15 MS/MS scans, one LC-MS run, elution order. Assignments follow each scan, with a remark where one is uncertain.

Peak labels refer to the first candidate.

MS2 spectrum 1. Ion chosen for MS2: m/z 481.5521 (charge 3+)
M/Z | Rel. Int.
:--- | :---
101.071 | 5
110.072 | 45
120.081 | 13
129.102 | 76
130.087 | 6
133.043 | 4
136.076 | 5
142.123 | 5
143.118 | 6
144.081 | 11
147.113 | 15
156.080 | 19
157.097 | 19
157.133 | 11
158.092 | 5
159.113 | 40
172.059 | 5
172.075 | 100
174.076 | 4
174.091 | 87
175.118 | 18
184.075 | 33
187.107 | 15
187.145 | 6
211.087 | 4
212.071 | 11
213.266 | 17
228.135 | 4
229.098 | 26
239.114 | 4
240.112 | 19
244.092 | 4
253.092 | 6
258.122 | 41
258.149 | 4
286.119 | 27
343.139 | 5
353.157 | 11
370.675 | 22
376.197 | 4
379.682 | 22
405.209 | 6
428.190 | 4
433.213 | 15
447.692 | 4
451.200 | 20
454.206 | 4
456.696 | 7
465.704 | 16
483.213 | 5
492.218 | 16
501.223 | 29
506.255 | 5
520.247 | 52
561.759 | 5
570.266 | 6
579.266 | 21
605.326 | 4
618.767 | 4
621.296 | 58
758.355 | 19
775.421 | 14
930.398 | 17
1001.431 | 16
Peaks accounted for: 175.118 [y1 +R] | 376.197 [y4 +GGS] | 433.213 [y5 +G] | 520.247 [y6 +S] | 621.296 [y7 +T] | 758.355 [y8 +H] | 379.682 [y8 2+] | 930.398 [y10 +GD] | 465.704 [y10 2+] | 1001.431 [y11 +A] | 501.223 [y11 2+] | 579.266 [y13 2+ +GV] | 286.119 [b2 +[Acetyl]-GW] | 343.139 [b3 +G] | 570.266 [b6 +VAG] | 158.092 [y1-NH3] | 370.675 [y8-H2O 2+] | 428.190 [y9-H2O 2+] | 456.696 [y10-H2O 2+] | 492.218 [y11-H2O 2+] | 258.122 [a2] | 129.102 [int(GV-CO)] | 157.097 [int(GV)] | 228.135 [int(GVA)] | 239.114 [int(HT)] | 244.092 [int(AGD)] | 253.092 [int(DH)] | 110.072 [immonium H]
Top candidate: [Acetyl]-GWGVAGDHTSGGGSR
Estimated confidence: likely

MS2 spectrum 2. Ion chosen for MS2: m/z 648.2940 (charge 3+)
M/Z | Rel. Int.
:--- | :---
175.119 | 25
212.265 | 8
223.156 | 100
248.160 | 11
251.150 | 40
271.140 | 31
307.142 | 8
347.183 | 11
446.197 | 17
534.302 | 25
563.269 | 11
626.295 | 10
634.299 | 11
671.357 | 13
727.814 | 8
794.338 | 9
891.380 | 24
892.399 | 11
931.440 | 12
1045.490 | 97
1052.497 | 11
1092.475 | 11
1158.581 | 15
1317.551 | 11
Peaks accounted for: 248.160 [y2 +TK] | 563.269 [y5 +GEE] | 634.299 [y6 +A] | 794.338 [y7 +C[Carbamidomethyl]] | 891.380 [y8 +P] | 446.197 [y8 2+] | 1092.475 [y11 +GGS] | 1317.551 [y13 +PQ] | 727.814 [y14 2+ +H] | 271.140 [b3 +GGK[Formyl]] | 626.295 [b6 +FAH] | 1052.497 [b11]
Top candidate: GGK[Formyl]FAHPQGGSPC[Carbamidomethyl]AGEETK
Estimated confidence: likely
Other candidates: [Formyl]-GGKFAHPQGGSPC[Carbamidomethyl]AGEETK (unlikely)

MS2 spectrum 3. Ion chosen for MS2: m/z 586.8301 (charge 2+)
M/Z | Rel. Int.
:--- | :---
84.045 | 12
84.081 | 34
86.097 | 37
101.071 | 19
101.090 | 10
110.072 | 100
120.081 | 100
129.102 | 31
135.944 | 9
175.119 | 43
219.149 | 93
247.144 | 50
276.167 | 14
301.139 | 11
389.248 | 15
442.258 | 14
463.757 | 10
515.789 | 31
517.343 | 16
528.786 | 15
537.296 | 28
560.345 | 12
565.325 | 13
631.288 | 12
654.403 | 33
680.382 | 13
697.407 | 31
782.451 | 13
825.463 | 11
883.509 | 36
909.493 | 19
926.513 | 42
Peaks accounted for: 175.119 [y1 +R] | 276.167 [y2 +T] | 389.248 [y3 +L] | 560.345 [y4 +K[Carbamyl]] | 697.407 [y5 +H] | 825.463 [y6 +Q] | 926.513 [y7 +T] | 463.757 [y7 2+] | 537.296 [y8 2+ +F] | 247.144 [b2 +VF] | 680.382 [y5-NH3] | 909.493 [y7-NH3] | 528.786 [y8-NH3 2+] | 219.149 [a2] | 84.045 [immonium Q-NH3] | 86.097 [immonium L/I] | 101.071 [immonium Q] | 110.072 [immonium H] | 120.081 [immonium F]
Top candidate: VFTQHK[Carbamyl]LTR
Estimated confidence: likely

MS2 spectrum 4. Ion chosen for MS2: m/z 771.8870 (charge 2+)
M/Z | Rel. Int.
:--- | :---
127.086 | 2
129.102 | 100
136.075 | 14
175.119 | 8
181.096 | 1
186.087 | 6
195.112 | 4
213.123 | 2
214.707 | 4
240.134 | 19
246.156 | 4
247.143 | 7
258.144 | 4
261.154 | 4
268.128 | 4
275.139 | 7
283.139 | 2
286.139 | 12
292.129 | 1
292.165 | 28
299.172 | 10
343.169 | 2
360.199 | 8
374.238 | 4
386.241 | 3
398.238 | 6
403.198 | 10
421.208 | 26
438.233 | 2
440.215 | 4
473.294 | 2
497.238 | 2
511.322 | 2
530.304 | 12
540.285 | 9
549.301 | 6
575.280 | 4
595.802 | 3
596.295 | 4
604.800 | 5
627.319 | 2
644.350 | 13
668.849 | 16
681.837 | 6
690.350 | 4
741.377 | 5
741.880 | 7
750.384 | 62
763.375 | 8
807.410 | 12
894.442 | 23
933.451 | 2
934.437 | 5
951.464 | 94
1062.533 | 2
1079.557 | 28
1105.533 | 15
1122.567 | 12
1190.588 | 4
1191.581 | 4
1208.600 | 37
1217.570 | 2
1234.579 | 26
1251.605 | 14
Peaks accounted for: 175.119 [y1 +R] | 246.156 [y2 +A] | 360.199 [y3 +N] | 530.304 [y5 +GL] | 644.350 [y6 +N] | 807.410 [y7 +Y] | 894.442 [y8 +S] | 951.464 [y9 +G] | 1122.567 [y10 +K[Carbamyl]] | 1251.605 [y11 +E] | 690.350 [y12 2+ +K] | 292.165 [b2 +YK] | 421.208 [b3 +E] | 343.169 [y3-NH3] | 627.319 [y6-NH3] | 933.451 [y9-H2O] | 934.437 [y9-NH3] | 1105.533 [y10-NH3] | 1234.579 [y11-NH3] | 681.837 [y12-NH3 2+] | 275.139 [b2-NH3] | 403.198 [b3-H2O] | 575.280 [b4-NH3] | 763.375 [p-NH3 2+] | 186.087 [int(NA)] | 240.134 [int(KE-H2O)] | 258.144 [int(KE)] | 299.172 [int(LNA)] | 136.075 [immonium Y]
Top candidate: YKEK[Carbamyl]GSYNGLNAR
Estimated confidence: probable
Modifications: carbamylation on K4 | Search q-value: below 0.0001 | Order not fixed by the main ion series: G9-L10

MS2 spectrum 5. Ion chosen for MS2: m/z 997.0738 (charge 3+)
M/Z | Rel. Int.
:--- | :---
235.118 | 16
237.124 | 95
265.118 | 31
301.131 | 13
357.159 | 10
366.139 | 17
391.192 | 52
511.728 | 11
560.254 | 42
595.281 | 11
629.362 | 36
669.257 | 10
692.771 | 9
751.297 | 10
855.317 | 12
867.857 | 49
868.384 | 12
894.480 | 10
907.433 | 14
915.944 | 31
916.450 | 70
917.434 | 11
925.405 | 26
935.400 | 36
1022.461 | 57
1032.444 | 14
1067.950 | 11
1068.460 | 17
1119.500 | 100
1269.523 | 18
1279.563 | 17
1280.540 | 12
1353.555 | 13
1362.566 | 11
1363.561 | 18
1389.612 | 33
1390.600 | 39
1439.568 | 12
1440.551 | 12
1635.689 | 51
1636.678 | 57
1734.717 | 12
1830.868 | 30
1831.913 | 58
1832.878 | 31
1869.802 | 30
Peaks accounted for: 391.192 [y3 +SER] | 868.384 [y7] | 925.405 [y8 +G] | 1022.461 [y9 +P] | 511.728 [y9 2+] | 1119.500 [y10 +P] | 560.254 [y10 2+] | 1439.568 [y12 +C[Carbamidomethyl]C[Carbamidomethyl]] | 1635.689 [y14 +PV] | 1869.802 [y16 +PH] | 935.400 [y16 2+] | 1032.444 [y18 2+ +GH] | 1067.950 [y19 2+ +A] | 1269.523 [y22 2+ +NC[Carbamidomethyl]E] | 1362.566 [y23 2+ +W] | 265.118 [b2 +TY] | 1353.555 [b11] | 237.124 [a2] | 235.118 [int(HP)] | 301.131 [int(WN)] | 357.159 [int(PVC[Carbamidomethyl])] | 751.297 [int(PHPVC[Carbamidomethyl]C[Carbamidomethyl])] | 1068.460 [y19 2+ iso1]
Top candidate: TYWNC[Carbamidomethyl]EAGHPHPVC[Carbamidomethyl]C[Carbamidomethyl]PPGQAYDSER isolated at M+1
Estimated confidence: probable
Modifications: carbamidomethylation on C5, carbamidomethylation on C14 and carbamidomethylation on C15 | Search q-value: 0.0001 | Order not fixed by the main ion series: T1-Y2, N4-E6, G8-H9, P10-H11, P12-V13, Q19-D22, S23-R25

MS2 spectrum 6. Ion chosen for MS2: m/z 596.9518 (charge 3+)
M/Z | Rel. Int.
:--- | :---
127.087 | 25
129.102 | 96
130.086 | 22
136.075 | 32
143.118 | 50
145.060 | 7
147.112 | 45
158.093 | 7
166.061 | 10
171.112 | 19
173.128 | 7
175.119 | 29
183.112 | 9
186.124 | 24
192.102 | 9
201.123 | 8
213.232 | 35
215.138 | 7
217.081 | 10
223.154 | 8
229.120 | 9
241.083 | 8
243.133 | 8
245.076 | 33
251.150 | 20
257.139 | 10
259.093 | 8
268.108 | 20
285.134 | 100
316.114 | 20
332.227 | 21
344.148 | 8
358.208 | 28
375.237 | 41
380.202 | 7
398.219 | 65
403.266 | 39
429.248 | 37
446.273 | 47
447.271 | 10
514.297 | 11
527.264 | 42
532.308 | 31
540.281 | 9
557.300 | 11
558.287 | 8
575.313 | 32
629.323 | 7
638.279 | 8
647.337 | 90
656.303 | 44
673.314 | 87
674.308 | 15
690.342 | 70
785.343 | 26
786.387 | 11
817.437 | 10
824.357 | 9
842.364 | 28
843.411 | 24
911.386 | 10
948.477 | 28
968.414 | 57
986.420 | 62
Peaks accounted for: 147.112 [y1 +K] | 375.237 [y3 +GK[Carbamyl]] | 446.273 [y4 +A] | 575.313 [y5 +E] | 690.342 [y6 +D] | 285.134 [b2 +FH] | 398.219 [b3 +L] | 527.264 [b4 +E] | 656.303 [b5 +E] | 785.343 [b6 +E] | 842.364 [b7 +G] | 986.420 [b9 +SG] | 129.102 [y1-H2O] | 130.086 [y1-NH3] | 358.208 [y3-NH3] | 429.248 [y4-NH3] | 557.300 [y5-H2O] | 558.287 [y5-NH3] | 673.314 [y6-NH3] | 843.411 [y8-NH3] | 380.202 [b3-H2O] | 824.357 [b7-H2O] | 911.386 [b8-H2O] | 968.414 [b9-H2O] | 257.139 [a2] | 143.118 [int(GL-CO)] | 145.060 [int(GS)] | 171.112 [int(GL)] | 201.123 [int(LD-CO)] | 215.138 [int(LE-CO)] | 217.081 [int(DE-CO)] | 223.154 [int(HL-CO)] | 229.120 [int(LD)] | 241.083 [int(EE-H2O)] | 243.133 [int(LE)] | 245.076 [int(DE)] | 251.150 [int(HL)] | 259.093 [int(EE)] | 316.114 [int(EEG)]
Top candidate: FHLEEEGSGLDEAGK[Carbamyl]K
Estimated confidence: probable
Modifications: carbamylation on K15 | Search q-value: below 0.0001 | Order not fixed by the main ion series: F1-H2, S8-G9, G14-K15

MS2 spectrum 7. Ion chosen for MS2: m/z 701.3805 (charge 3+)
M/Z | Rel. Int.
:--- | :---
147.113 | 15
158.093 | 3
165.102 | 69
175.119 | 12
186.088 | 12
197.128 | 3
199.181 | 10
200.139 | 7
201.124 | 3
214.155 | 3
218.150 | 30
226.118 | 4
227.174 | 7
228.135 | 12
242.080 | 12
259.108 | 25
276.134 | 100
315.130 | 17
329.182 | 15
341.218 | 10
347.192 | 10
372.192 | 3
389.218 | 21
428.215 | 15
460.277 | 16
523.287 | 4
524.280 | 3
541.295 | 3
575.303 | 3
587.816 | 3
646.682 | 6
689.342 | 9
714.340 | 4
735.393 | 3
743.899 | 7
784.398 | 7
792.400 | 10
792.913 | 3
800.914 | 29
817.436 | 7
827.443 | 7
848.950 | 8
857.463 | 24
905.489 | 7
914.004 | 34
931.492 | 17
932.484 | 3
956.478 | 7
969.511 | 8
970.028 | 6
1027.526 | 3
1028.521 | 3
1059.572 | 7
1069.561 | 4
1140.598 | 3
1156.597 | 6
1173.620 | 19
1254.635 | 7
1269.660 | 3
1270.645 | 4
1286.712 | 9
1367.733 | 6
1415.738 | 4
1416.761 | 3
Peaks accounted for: 147.113 [y1 +K] | 817.436 [y6] | 931.492 [y7 +N] | 1059.572 [y8 +K] | 1173.620 [y9 +N] | 1286.712 [y10 +I] | 1415.738 [y11 +E] | 743.899 [y12 2+ +A] | 800.914 [y13 2+ +N] | 857.463 [y14 2+ +L] | 276.134 [b2 +FQ] | 389.218 [b3 +L] | 914.004 [b15 2+] | 1156.597 [y9-NH3] | 1269.660 [y10-NH3] | 735.393 [y12-NH3 2+] | 792.400 [y13-NH3 2+] | 848.950 [y14-NH3 2+] | 259.108 [b2-NH3] | 372.192 [b3-NH3] | 905.489 [b15-NH3 2+] | 969.511 [b16-H2O 2+] | 158.093 [int(NA-CO)] | 186.088 [int(NA)] | 199.181 [int(LL-CO)] | 200.139 [int(LN-CO)] | 227.174 [int(LL)] | 228.135 [int(LN)] | 315.130 [int(NAE)] | 341.218 [int(LLN)] | 428.215 [int(NK[Butyryl]D)]
Top candidate: FQLLNAEINKNK[Butyryl]DDIEK
Estimated confidence: unlikely

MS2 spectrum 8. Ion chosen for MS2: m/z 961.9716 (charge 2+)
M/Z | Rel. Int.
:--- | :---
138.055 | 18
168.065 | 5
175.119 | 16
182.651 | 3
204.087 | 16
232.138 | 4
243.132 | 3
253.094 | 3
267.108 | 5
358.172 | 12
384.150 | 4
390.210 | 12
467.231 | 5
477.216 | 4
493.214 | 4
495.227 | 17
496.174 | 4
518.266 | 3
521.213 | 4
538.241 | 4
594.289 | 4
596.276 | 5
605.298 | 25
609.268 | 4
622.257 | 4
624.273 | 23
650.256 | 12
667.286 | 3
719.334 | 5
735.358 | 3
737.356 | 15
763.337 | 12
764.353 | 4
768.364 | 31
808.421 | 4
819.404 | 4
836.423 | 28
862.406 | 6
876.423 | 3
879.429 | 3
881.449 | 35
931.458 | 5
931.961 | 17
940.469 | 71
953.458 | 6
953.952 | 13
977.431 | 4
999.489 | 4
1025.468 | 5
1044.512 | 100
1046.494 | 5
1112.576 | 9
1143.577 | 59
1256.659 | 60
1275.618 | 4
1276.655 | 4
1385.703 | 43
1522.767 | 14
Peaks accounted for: 175.119 [y1 +R] | 232.138 [y2 +G] | 390.210 [y4 +GT] | 518.266 [y5 +Q] | 605.298 [y6 +S] | 768.364 [y7 +Y] | 881.449 [y8 +L] | 1044.512 [y9 +Y] | 1143.577 [y10 +V] | 1256.659 [y11 +L] | 1385.703 [y12 +E] | 1522.767 [y13 +H] | 819.404 [y14 2+ +D] | 876.423 [y15 2+ +N] | 538.241 [b4] | 667.286 [b5 +E] | 879.429 [b7 +LV] | 384.150 [b3-NH3] | 521.213 [b4-NH3] | 650.256 [b5-NH3] | 763.337 [b6-NH3] | 862.406 [b7-NH3] | 1025.468 [b8-NH3] | 953.458 [p-NH3 2+] | 243.132 [int(EL)] | 253.094 [int(DH)] | 267.108 [int(HE)] | 953.952 [p-NH3 2+ iso1]
Top candidate: [Carbamyl]-KNDHELVYLYSQGTGR
Estimated confidence: possible
Other candidates: K[Carbamyl]NDHELVYLYSQGTGR (unlikely)

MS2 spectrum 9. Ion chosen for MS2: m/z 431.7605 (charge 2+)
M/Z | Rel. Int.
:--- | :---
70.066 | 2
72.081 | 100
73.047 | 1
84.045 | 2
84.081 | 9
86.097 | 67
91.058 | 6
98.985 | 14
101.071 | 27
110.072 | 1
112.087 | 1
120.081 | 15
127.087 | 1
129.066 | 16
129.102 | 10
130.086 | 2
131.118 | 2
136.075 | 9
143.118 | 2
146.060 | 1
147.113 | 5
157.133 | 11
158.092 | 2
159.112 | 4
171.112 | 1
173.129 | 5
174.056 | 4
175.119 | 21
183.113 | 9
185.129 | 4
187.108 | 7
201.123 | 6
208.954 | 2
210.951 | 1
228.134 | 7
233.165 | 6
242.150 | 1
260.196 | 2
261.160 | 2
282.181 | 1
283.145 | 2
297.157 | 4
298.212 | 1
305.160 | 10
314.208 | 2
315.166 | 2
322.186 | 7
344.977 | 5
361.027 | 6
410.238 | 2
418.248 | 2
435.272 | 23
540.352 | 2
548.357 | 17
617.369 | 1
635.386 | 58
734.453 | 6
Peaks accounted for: 175.119 [y1 +R] | 435.272 [y3 +FI] | 548.357 [y4 +L] | 635.386 [y5 +S] | 228.134 [b2 +LN] | 315.166 [b3 +S] | 158.092 [y1-NH3] | 418.248 [y3-NH3] | 297.157 [b3-H2O] | 410.238 [b4-H2O] | 173.129 [int(SL-CO)] | 183.113 [int(SL-H2O)] | 201.123 [int(SL)] | 233.165 [int(LF-CO)] | 261.160 [int(LF)] | 86.097 [immonium L/I] | 112.087 [immonium R-NH3] | 120.081 [immonium F]
Top candidate: LNSLFIR
Estimated confidence: possible

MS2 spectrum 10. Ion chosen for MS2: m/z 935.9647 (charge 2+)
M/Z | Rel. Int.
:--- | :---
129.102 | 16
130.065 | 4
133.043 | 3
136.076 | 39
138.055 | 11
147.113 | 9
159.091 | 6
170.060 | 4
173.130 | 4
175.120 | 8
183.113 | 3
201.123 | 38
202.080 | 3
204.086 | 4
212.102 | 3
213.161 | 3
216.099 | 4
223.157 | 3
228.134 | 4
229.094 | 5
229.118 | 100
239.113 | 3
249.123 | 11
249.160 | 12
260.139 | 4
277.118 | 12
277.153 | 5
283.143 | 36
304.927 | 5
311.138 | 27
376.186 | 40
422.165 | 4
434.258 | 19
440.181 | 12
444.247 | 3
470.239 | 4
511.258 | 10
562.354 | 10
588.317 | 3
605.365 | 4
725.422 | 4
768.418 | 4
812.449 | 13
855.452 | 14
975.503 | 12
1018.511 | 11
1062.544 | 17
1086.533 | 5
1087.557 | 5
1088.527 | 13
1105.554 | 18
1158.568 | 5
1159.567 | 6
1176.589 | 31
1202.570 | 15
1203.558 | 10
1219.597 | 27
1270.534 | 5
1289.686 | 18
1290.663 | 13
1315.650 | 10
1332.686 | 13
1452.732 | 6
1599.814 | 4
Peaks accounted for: 147.113 [y1 +K] | 434.258 [y4 +SSL] | 605.365 [y5 +K[Carbamyl]] | 768.418 [y6 +Y] | 855.452 [y7 +S] | 1018.511 [y8 +Y] | 1105.554 [y9 +S] | 1219.597 [y10 +N] | 1332.686 [y11 +L] | 229.118 [b2 +VE] | 376.186 [b3 +F] | 129.102 [y1-H2O] | 1087.557 [y9-H2O] | 1088.527 [y9-NH3] | 1202.570 [y10-NH3] | 1315.650 [y11-NH3] | 201.123 [a2] | 202.080 [int(NS)] | 228.134 [int(LN)] | 249.123 [int(EF-CO)] | 249.160 [int(YL-CO)] | 277.118 [int(EF)] | 277.153 [int(YL)] | 283.143 [int(FY-CO)] | 311.138 [int(FY)] | 440.181 [int(EFY)] | 136.076 [immonium Y]
Top candidate: VEFYLNSYSYK[Carbamyl]SSLK
Estimated confidence: unlikely

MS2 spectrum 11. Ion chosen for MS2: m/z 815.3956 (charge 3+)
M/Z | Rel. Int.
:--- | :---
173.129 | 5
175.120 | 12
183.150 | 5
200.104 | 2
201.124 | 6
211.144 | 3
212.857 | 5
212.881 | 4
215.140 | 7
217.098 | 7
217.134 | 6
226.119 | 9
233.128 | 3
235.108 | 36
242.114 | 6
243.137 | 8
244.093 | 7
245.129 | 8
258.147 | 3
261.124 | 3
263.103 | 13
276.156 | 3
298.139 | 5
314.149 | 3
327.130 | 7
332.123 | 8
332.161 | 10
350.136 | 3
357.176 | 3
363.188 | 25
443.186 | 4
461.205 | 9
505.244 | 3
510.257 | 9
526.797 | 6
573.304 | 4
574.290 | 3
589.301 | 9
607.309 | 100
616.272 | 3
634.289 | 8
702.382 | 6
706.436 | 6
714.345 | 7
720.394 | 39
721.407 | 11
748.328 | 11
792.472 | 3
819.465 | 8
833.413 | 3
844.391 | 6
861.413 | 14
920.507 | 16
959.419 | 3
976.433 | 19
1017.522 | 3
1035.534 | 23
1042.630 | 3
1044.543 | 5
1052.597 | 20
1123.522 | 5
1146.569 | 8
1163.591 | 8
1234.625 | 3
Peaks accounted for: 276.156 [y2 +EK] | 363.188 [y3 +S] | 510.257 [y4 +F] | 607.309 [y5 +P] | 720.394 [y6 +L] | 819.465 [y7 +V] | 920.507 [y8 +T] | 1035.534 [y9 +D] | 1163.591 [y10 +Q] | 1234.625 [y11 +A] | 263.103 [b2 +[Carboxymethyl]-GF] | 505.244 [b4 +NK] | 634.289 [b5 +E] | 748.328 [b6 +N] | 861.413 [b7 +I] | 976.433 [b8 +D] | 1123.522 [b9 +F] | 258.147 [y2-H2O] | 589.301 [y5-H2O] | 702.382 [y6-H2O] | 1017.522 [y9-H2O] | 1146.569 [y10-NH3] | 573.304 [y10-H2O 2+] | 616.272 [b5-H2O] | 844.391 [b7-NH3] | 959.419 [b8-NH3] | 235.108 [a2] | 833.413 [a7] | 173.129 [int(TV-CO)] | 183.150 [int(LP-CO)] | 200.104 [int(AQ)] | 201.124 [int(TV)] | 211.144 [int(LP)] | 217.134 [int(PF-CO)] | 244.093 [int(EN)] | 245.129 [int(PF)] | 314.149 [int(PFS-H2O)] | 332.123 [int(DFS-H2O)] | 332.161 [int(PFS)] | 350.136 [int(DFS)] | 357.176 [int(ENI)] | 461.205 [int(PFSE)]
Top candidate: [Carboxymethyl]-GFNKENIDFSAQDTVLPFSEK
Estimated confidence: unlikely
Other candidates: GFNK[Carboxymethyl]ENIDFSAQDTVLPFSEK (unlikely)

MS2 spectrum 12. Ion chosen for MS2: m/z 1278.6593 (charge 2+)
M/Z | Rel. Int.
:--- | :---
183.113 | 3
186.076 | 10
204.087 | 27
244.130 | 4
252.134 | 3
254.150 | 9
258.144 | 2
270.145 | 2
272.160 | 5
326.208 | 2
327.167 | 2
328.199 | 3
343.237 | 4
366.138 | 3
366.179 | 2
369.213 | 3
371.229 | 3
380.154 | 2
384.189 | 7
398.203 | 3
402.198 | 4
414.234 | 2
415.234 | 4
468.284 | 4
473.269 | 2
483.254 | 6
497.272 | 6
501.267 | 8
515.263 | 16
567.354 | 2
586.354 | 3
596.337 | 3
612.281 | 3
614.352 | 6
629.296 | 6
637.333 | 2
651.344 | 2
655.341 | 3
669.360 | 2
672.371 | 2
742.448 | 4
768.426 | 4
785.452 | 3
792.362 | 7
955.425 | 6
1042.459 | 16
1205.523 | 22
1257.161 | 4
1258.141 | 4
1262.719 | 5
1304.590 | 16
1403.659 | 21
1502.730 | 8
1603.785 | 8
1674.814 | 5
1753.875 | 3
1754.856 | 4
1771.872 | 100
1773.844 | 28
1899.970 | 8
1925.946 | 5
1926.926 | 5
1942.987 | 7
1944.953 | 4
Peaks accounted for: 515.263 [y4] | 629.296 [y5 +N] | 792.362 [y6 +Y] | 955.425 [y7 +Y] | 1042.459 [y8 +S] | 1205.523 [y9 +Y] | 1304.590 [y10 +V] | 1403.659 [y11 +V] | 1502.730 [y12 +V] | 1603.785 [y13 +T] | 1674.814 [y14 +A] | 1771.872 [y15 +P] | 1942.987 [y16 +K[Carbamyl]] | 272.160 [b3 +ISA] | 371.229 [b4 +V] | 614.352 [b7 +SGV] | 785.452 [b8 +K[Carbamyl]] | 612.281 [y5-NH3] | 1753.875 [y15-H2O] | 1754.856 [y15-NH3] | 1925.946 [y16-NH3] | 183.113 [b2-H2O] | 254.150 [b3-H2O] | 497.272 [b6-H2O] | 596.337 [b7-H2O] | 768.426 [b8-NH3] | 343.237 [a4] | 586.354 [a7] | 244.130 [int(VSG)] | 252.134 [int(PAT-H2O)] | 258.144 [int(SAV)] | 270.145 [int(PAT)] | 328.199 [int(GVK[Carbamyl])] | 369.213 [int(PATV)] | 415.234 [int(SGVK[Carbamyl])] | 468.284 [int(PATVV)] | 567.354 [int(PATVVV)]
Top candidate: ISAVSGVK[Carbamyl]PATVVVYSYYNPNER
Estimated confidence: probable
Modifications: carbamylation on K8 | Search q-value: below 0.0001 | Order not fixed by the main ion series: I1-A3, S5-V7, P20-R23

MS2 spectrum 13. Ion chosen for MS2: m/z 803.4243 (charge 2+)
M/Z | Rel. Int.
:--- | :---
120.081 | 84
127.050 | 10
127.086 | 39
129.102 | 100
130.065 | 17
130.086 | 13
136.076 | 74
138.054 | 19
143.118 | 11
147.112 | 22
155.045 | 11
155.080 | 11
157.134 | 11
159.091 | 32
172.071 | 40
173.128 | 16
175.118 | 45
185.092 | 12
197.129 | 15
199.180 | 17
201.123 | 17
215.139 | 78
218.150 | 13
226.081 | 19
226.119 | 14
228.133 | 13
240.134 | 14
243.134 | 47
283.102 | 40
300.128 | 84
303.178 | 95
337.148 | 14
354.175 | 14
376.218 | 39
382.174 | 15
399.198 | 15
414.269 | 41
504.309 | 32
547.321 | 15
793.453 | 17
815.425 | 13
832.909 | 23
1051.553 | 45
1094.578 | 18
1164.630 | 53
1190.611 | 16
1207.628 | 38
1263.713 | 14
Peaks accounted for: 147.112 [y1 +K] | 218.150 [y2 +A] | 376.218 [y4 +SA] | 547.321 [y5 +K[Carbamyl]] | 793.453 [y7 +FV] | 1207.628 [y10 +LDW] | 172.071 [b2 +GN] | 300.128 [b3 +Q] | 399.198 [b4 +V] | 129.102 [y1-H2O] | 130.086 [y1-NH3] | 201.123 [y2-NH3] | 1190.611 [y10-NH3] | 155.045 [b2-NH3] | 283.102 [b3-NH3] | 382.174 [b4-NH3] | 120.081 [immonium F] | 159.091 [immonium W]
Top candidate: GNQVLDWFVK[Carbamyl]SAAK
Estimated confidence: probable
Modifications: carbamylation on K10 | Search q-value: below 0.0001 | Order not fixed by the main ion series: G1-N2, L5-W7, F8-V9, S11-A12

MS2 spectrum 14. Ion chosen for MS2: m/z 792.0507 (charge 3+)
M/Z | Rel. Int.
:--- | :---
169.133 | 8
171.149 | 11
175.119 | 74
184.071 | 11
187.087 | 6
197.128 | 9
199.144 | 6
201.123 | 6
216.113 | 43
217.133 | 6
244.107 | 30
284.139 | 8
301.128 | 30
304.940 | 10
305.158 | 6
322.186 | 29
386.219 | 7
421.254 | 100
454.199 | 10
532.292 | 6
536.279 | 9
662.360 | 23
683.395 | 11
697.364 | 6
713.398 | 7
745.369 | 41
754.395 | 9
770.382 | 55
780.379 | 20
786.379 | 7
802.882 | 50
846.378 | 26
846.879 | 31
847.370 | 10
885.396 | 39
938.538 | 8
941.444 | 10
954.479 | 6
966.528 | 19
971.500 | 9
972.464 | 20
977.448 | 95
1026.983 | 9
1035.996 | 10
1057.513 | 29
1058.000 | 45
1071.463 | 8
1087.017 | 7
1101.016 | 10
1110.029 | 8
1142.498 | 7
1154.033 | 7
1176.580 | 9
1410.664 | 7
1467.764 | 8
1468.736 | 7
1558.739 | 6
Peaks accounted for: no assignments
Top candidate: unassigned

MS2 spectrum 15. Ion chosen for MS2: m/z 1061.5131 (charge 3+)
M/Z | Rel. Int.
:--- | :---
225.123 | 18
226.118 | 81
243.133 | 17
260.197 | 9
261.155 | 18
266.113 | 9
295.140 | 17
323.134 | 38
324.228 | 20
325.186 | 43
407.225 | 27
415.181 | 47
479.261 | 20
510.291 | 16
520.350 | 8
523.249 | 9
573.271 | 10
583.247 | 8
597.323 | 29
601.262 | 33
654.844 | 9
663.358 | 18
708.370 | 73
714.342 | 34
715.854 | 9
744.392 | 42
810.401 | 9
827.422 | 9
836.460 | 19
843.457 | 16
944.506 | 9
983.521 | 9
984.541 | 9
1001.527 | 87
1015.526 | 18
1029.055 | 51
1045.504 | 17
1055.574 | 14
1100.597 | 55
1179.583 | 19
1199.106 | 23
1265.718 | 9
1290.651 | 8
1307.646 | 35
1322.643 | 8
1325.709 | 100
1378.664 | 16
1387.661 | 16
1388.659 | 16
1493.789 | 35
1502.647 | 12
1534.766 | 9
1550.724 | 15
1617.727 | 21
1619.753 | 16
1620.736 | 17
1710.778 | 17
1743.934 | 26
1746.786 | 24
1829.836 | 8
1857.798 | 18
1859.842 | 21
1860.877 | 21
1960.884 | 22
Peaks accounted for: 260.197 [y2 +LK] | 510.291 [y4 +SY] | 597.323 [y5 +S] | 744.392 [y6 +F] | 843.457 [y7 +V] | 944.506 [y8 +T] | 1001.527 [y9 +G] | 1100.597 [y10 +V] | 1325.709 [y12 +PQ] | 663.358 [y12 2+] | 243.133 [b2 +[Acetyl]-IS] | 415.181 [b4 +GD] | 601.262 [b5 +W] | 714.342 [b6 +I] | 827.422 [b7 +L] | 1179.583 [b10 +SHQ] | 1307.646 [b11 +Q] | 1378.664 [b12 +A] | 1550.724 [b14 +DG] | 1857.798 [b16 +C[Carbamidomethyl]F] | 983.521 [y9-H2O] | 654.844 [y12-NH3 2+] | 225.123 [b2-H2O] | 583.247 [b5-H2O] | 1829.836 [a16] | 226.118 [int(PQ)] | 325.186 [int(PQV)]
Top candidate: [Acetyl]-ISGDWILSHQQADGC[Carbamidomethyl]FPQVGTVFSSYLK
Estimated confidence: likely

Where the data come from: Sampled organism(s): Dreissena polymorpha. Digestion protease: trypsin. Data were collected on Q Exactive HF.